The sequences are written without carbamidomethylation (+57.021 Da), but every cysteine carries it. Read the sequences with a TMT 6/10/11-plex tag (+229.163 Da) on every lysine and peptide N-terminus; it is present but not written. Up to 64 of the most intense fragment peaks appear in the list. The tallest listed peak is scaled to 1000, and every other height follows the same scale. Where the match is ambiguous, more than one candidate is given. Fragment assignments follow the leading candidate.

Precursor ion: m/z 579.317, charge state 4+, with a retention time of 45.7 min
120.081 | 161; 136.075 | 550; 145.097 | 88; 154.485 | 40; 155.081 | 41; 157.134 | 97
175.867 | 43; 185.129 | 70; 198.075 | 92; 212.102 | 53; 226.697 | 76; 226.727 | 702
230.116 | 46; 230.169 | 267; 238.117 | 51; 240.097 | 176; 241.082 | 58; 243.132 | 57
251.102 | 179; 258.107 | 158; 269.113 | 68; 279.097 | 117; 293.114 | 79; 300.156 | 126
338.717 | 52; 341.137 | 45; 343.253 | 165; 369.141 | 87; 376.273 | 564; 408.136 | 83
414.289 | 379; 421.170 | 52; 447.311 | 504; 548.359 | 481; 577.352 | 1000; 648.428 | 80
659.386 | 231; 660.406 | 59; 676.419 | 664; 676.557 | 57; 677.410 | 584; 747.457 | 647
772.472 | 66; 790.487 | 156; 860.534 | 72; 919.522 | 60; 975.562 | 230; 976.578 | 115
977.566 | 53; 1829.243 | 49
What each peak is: 577.352 is b3+, 676.419 is b4+, 747.457 is b5+, 376.273 is y1+, 136.075 is Y immonium, 447.311 is y2+, 548.359 is y3+, 414.289 is b2+, 230.169 is whole tag, 659.386 is y4-H2O+, 975.562 is b7+, 251.102 is internal-DY-CO, 240.097 is internal-EQ-H2O, 343.253 is b1+, 258.107 is internal-EQ, 790.487 is y5+, 300.156 is internal-ALD, 279.097 is internal-DY, 976.578 is b7+ iso1, 157.134 is internal-AL-CO, 408.136 is internal-DYE, 648.428 is a4+, 293.114 is internal-YE, 860.534 is b6+, 185.129 is internal-AL, 772.472 is y5-H2O+, 919.522 is y6+, 243.132 is internal-EL, 977.566 is b7+ iso2, 421.170 is internal-YEQ, 230.116 is internal-EQ-CO
Top candidate: LAYVALDYEQELETAK (confidence 99%)
Modifications: only the fixed ones; Theoretical neutral mass: 2313.2510 Da; Share of listed intensity explained: 76%; Cleavages seen: 12 of 15; From protein: Actin-7 (ACT7, P53492); Protein positions: 218-233; Precursor neutral mass: 2313.239 Da

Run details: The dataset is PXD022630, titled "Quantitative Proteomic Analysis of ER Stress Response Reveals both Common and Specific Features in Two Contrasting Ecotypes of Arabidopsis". Sample from Arabidopsis thaliana. Recorded for this sample: material: whole seedlings. Peptides were generated by digestion with trypsin. These are HCD spectra acquired on Q Exactive.